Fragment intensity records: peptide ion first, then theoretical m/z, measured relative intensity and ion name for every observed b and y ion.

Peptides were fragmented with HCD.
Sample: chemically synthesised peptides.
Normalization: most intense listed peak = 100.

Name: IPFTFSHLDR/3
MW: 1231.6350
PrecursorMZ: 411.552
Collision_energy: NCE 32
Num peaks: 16
175.1190 53 y1
211.1441 7 b2
270.6481 32 y4 2+
290.1459 19 y2
314.1641 33 y5 2+
387.6983 42 y6 2+
403.2299 51 y3
415.7134 1 b7 2+
438.2221 71 y7 2+
511.7563 70 y8 2+
540.2889 44 y4
560.2827 14 y9 2+
627.3209 100 y5
774.3893 83 y6
875.4370 87 y7
1022.5054 30 y8

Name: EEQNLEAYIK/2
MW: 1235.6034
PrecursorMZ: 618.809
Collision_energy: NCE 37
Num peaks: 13
147.1128 100 y1
259.0925 20 b2
260.1969 87 y2
387.1510 5 b3
423.2602 62 y3
494.2973 96 y4
501.1940 2 b4
614.2780 3 b5
623.3399 82 y5
736.4240 44 y6
850.4669 47 y7
978.5255 11 y8
1107.5681 3 y9

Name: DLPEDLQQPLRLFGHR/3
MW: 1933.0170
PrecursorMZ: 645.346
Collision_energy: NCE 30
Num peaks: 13
175.1190 6 y1
229.1183 9 b2
369.1993 1 y3
455.2137 2 b4
498.2985 9 y8 2+
516.2678 1 y4
562.3278 8 y9 2+
626.3571 16 y10 2+
629.3518 1 y5
682.8991 18 y11 2+
740.4126 57 y12 2+
804.9339 40 y13 2+
853.4603 100 y14 2+

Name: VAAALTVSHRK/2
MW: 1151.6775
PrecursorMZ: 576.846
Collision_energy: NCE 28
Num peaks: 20
147.1128 58 y1
171.1128 29 b2
242.1499 38 b3
303.2139 7 y2
313.1870 37 b4
420.7561 7 y7 2+
426.2711 19 b5
440.2728 16 y3
456.2747 23 y8 2+
491.7932 87 y9 2+
503.7932 15 b10 2+
527.3049 100 y4
527.3118 100 y10 2+
527.3188 100 b6
626.3733 37 y5
626.3872 37 b7
727.4210 83 y6
840.5050 44 y7
911.5421 16 y8
982.5792 23 y9

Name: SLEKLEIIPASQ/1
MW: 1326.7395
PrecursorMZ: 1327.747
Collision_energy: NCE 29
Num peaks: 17
147.0764 1 y1
201.1234 2 b2
234.1084 2 y2
330.1660 5 b3
402.1983 17 y4
458.2609 7 b4
515.2824 9 y5
571.3450 22 b5
700.3876 35 b6
757.4091 1 y7
813.4716 76 b7
870.4931 1 y8
926.5557 100 b8
998.5881 2 y9
1023.6085 3 b9
1094.6456 6 b10
1181.6776 7 b11

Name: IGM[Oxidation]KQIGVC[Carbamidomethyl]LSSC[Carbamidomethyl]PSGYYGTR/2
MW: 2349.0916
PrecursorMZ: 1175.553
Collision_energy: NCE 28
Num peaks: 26
175.1190 8 y1
318.1482 9 b3
333.1881 16 y3
446.2432 16 b4
496.2514 14 y4
574.3018 33 b5
687.3858 46 b6
716.3362 8 y6
744.4073 6 b7
843.4757 28 b8
900.4210 49 y8
1003.5063 9 b9
1016.9826 13 y18 2+
1060.4517 17 y9
1116.5905 13 b10
1119.0110 12 y20 2+
1147.4836 29 y10
1203.6224 5 b11
1234.5157 41 y11
1347.5997 19 y12
1450.6851 10 b13
1507.6304 74 y13
1606.6989 17 y14
1663.7203 100 y15
1776.8043 39 y16
1904.8629 28 y17

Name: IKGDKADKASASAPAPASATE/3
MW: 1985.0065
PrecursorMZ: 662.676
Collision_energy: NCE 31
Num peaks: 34
148.0604 41 y1
242.1863 9 b2
249.1081 96 y2
299.2078 1 b3
320.1452 5 y3
407.1772 4 y4
414.2347 4 b4
428.7480 1 b8 2+
464.2665 2 b9 2+
507.7826 1 b10 2+
542.3297 3 b5
543.3011 6 b11 2+
575.2672 16 y6
586.8171 4 b12 2+
622.3357 27 b13 2+
646.3043 1 y7
670.8621 8 b14 2+
706.3806 100 b15 2+
728.3937 5 b7
743.3570 3 y8
754.9070 5 b16 2+
790.4255 27 b17 2+
833.9416 18 b18 2+
844.4103 2 y18 2+
856.4887 3 b8
869.4601 32 b19 2+
872.9210 1 y19 2+
919.9839 5 b20 2+
927.5258 1 b9
1014.5579 1 b10
1085.5950 2 b11
1172.6270 2 b12
1243.6641 6 b13
1411.7540 4 b15

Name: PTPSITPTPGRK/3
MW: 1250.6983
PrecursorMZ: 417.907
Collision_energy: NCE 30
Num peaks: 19
147.1128 2 y1
199.1077 48 b2
229.1477 16 y4 2+
328.1979 14 y6 2+
360.2354 6 y3
378.7218 11 y7 2+
383.1925 12 b4
457.2881 100 y4
478.7798 2 y9 2+
496.2766 13 b5
527.3062 27 y10 2+
553.3036 3 b11 2+
558.3358 16 y5
577.8300 1 y11 2+
597.3243 15 b6
655.3886 99 y6
756.4363 21 y7
869.5203 7 y8
956.5524 9 y9

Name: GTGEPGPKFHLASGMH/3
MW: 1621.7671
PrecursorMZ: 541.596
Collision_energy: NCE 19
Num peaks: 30
156.0768 8 y1
159.0764 6 b2
216.0979 1 b3
308.1496 1 y6 2+
344.1387 1 y3
345.1405 19 b4
376.6790 1 y7 2+
431.1707 2 y4
442.1932 1 b5
450.2133 1 y8 2+
499.2147 1 b6
502.2079 8 y5
504.7485 7 b10 2+
514.2607 1 y9 2+
561.2905 7 b11 2+
562.7871 3 y10 2+
591.2979 3 y11 2+
596.8091 3 b12 2+
615.2919 5 y6
639.8242 100 y12 2+
640.3251 69 b13 2+
668.8359 2 b14 2+
704.3455 1 y13 2+
724.3624 1 b8
732.8563 17 y14 2+
734.3561 7 b15 2+
752.3508 1 y7
871.4308 1 b9
899.4193 1 y8
1124.5670 1 y10

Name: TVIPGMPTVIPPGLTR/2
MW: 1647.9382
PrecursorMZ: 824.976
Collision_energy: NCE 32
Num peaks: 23
175.1190 3 y1
201.1234 49 b2
276.1666 1 y2
314.2074 7 b3
411.2602 13 b4
446.2722 1 y4
468.2816 2 b5
525.8190 17 y10 2+
543.3250 5 y5
591.3392 2 y11 2+
599.3221 6 b6
640.3777 99 y6
668.3763 21 y13 2+
696.3749 13 b7
724.9183 6 y14 2+
753.4617 27 y7
852.5302 9 y8
953.5778 8 y9
1050.6306 100 y10
1181.6711 4 y11
1238.6925 7 y12
1335.7454 38 y13
1448.8293 1 y14

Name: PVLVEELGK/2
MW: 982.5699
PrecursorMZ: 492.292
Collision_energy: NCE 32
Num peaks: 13
147.1128 13 y1
197.1284 58 b2
204.1343 15 y2
310.2125 19 b3
317.2183 19 y3
409.2809 3 b4
446.2609 11 y4
538.3235 2 b5
575.3035 19 y5
667.3661 6 b6
674.3719 34 y6
787.4560 100 y7
886.5244 33 y8

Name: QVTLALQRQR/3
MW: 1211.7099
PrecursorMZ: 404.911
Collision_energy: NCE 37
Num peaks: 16
175.1190 40 y1
228.1343 3 b2
230.1430 2 y3 2+
294.1722 6 y4 2+
303.1775 18 y2
350.7143 21 y5 2+
386.2328 95 y6 2+
442.7749 60 y7 2+
459.2786 3 y3
493.2987 100 y8 2+
519.8063 1 b9 2+
542.8329 11 y9 2+
587.3372 6 y4
700.4213 6 y5
754.4457 59 b7
771.4584 7 y6